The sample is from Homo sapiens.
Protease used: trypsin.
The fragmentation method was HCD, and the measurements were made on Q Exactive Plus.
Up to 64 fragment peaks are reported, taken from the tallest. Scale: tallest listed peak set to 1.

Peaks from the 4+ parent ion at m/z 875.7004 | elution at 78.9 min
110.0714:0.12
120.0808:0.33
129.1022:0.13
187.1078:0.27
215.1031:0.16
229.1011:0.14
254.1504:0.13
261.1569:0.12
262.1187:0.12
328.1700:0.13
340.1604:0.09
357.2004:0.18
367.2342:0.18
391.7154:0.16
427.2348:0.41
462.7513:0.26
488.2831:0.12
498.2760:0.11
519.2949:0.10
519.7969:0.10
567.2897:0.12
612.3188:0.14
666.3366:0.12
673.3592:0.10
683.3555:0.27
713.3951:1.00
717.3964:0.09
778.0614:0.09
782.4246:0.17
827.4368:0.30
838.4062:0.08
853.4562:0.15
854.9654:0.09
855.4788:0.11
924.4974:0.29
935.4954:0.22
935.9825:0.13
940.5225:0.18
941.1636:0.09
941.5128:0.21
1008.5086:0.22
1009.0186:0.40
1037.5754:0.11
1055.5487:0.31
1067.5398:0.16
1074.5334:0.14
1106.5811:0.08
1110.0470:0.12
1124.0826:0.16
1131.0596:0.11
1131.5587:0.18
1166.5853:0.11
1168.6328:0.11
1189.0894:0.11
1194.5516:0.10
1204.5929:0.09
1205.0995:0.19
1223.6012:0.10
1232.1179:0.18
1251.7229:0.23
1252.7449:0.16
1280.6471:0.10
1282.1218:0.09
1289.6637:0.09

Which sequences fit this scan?
PMVVANAVAALSEISESHPNSNLLDLNPQNINK
Confidence in the match: 99%

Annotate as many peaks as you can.
110.0714: immonium H, 129.1022: y1-H2O, 229.1011: b2, 261.1569: y2, 328.1700: b3, 340.1604: int. NPQ, 357.2004: y6++, 427.2348: b4, 488.2831: y4, 498.2760: b5, 567.2897: int. PQNIN, 612.3188: b6, 666.3366: b7-NH3, 683.3555: b7, 713.3951: y6, 782.4246: b8, 827.4368: y7, 853.4562: b9, 924.4974: b10, 940.5225: y8, 1037.5754: b11, 1055.5487: y9, 1067.5398: y19++, 1110.0470: b22++, 1124.0826: y20++, 1166.5853: b23++, 1168.6328: y10, 1223.6012: y22-NH3++, 1232.1179: y22++, 1280.6471: b25++